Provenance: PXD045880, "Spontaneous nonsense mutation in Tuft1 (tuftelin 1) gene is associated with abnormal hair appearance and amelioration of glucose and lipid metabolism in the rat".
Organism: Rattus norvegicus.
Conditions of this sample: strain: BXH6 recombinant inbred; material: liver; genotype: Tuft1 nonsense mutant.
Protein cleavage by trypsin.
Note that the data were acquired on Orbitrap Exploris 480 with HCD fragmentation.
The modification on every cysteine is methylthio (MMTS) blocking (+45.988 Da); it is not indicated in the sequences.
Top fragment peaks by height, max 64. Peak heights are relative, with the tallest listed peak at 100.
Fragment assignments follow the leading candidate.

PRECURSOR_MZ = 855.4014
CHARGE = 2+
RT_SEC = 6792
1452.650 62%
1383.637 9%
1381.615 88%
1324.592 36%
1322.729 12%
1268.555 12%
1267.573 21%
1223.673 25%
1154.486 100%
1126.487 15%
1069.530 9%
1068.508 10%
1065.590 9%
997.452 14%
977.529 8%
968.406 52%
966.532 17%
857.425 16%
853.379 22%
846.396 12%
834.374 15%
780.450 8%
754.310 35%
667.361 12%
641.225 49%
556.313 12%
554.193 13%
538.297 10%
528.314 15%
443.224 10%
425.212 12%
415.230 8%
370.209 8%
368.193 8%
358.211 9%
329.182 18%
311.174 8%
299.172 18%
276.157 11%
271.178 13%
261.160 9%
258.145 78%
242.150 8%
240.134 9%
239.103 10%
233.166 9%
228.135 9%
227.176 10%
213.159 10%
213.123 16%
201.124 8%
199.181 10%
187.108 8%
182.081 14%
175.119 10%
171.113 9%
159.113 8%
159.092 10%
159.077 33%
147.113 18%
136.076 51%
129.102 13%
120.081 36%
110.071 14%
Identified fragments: y(1) +K = 147.113; y(2) +E = 276.157; y(4) +CE = 554.193; y(5) +S = 641.225; y(6) +L = 754.310; y(7) +V = 853.379; y(8) +D = 968.406; y(9) +W = 1154.486; y(10) +L = 1267.573; y(11) +G = 1324.592; y(12) +G = 1381.615; y(13) +A = 1452.650; b(2) +TG = 159.077; b(3) +V = 258.145; b(4) +A = 329.182; b(6) +GG = 443.224; b(7) +L = 556.313; y(1)-H2O = 129.102; b(3)-H2O = 240.134; b(4)-H2O = 311.174; b(5)-H2O = 368.193; b(6)-H2O = 425.212; b(7)-H2O = 538.297; a(6) = 415.230; a(7) = 528.314; precursor-H2O++ = 846.396; internal VA = 171.113; internal LS = 201.124; internal VL = 213.159; internal GVA = 228.135; internal AGGL = 299.172; imm W = 159.092
Candidate: TGVAGGLWDVLSCEEK 0.99
Modified residues: only the fixed ones
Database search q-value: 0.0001
Protein: Macrophage mannose receptor 1 (Mrc1, D3ZD31)
Location: 612-627
Species: Rattus norvegicus
Precursor neutral mass: 1708.788 Da
Residues the ladder does not order: T1-G2, C13-E14